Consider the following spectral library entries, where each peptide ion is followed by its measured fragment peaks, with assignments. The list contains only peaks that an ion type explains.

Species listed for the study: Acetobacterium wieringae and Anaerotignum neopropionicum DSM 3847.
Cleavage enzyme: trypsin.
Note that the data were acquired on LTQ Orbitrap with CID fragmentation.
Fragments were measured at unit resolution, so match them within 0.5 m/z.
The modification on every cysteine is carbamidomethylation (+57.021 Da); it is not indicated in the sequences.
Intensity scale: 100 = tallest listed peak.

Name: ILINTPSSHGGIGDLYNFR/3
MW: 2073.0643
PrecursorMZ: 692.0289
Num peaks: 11
599.4 5 y4
738.4 3 b15^2
760.7 22 y14^2
811.2 13 y15^2 or b16-H2O^2
827.5 3 y6
868.1 37 y16^2
884.4 5 y7
915.5 15 y17-H2O^2
924.7 100 y17^2
981.3 5 y18^2
1077.5 6 b11
Posterior probability: 99%

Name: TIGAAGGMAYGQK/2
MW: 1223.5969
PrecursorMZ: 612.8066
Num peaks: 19
187.2 27 a2
215.0 16 b2
272.3 7 b3
332.3 4 y3
343.1 24 b4
453.2 10 b6-H2O
506.0 14 y11^2
566.3 12 y5
603.6 29 parent-H2O^2
754.1 16 y7
794.4 4 y8-NH3
811.3 66 y8
875.4 11 b10-H2O
882.6 64 y9
883.5 27 y9 iso1
950.2 5 b11
953.6 17 y10
1010.3 100 y11
1078.4 4 b12
Posterior probability: 99%

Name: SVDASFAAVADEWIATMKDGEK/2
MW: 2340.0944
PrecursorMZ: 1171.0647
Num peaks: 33
576.2 11 y5
589.2 13 b6-H2O
660.2 20 b7-H2O
707.5 6 y6
731.2 17 b8-H2O
732.1 10 b8-H2O iso1
808.3 25 y7
868.1 12 y16^2
879.4 34 y8
880.6 7 y8 iso1
901.5 11 b10-H2O
919.5 6 b10
941.4 18 y17^2
992.5 27 y9
1020.6 18 y19^2
1078.0 12 y20^2
1145.5 6 b12-H2O
1289.5 9 y11-H2O
1307.6 39 y11
1331.5 9 b13-H2O
1422.6 43 y12
1423.7 28 y12 iso1
1462.7 5 b14
1475.6 13 y13-H2O
1493.5 100 y13
1494.4 37 y13 iso1
1592.7 35 y14
1593.8 36 y14 iso1
1645.7 8 y15-H2O
1663.6 35 y15
1664.8 30 y15 iso1
1734.7 18 y16
1735.9 11 y16 iso1
Posterior probability: 90%

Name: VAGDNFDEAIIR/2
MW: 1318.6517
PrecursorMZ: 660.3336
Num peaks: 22
288.3 41 y2
343.3 9 b4
401.3 17 y3
440.1 19 b5-NH3
472.5 33 y4
575.3 16 y10^2
587.3 19 b6-NH3
601.6 46 y5
604.3 18 b6
610.8 39 y11^2
651.2 90 parent-H2O^2
716.5 99 y6
719.4 11 b7
863.3 50 y7
902.4 7 b9-NH3
977.7 41 y8
1014.6 7 b10-H2O
1015.5 7 b10-NH3
1032.4 9 b10
1092.5 13 y9
1149.6 100 y10
1220.7 8 y11
Posterior probability: 99%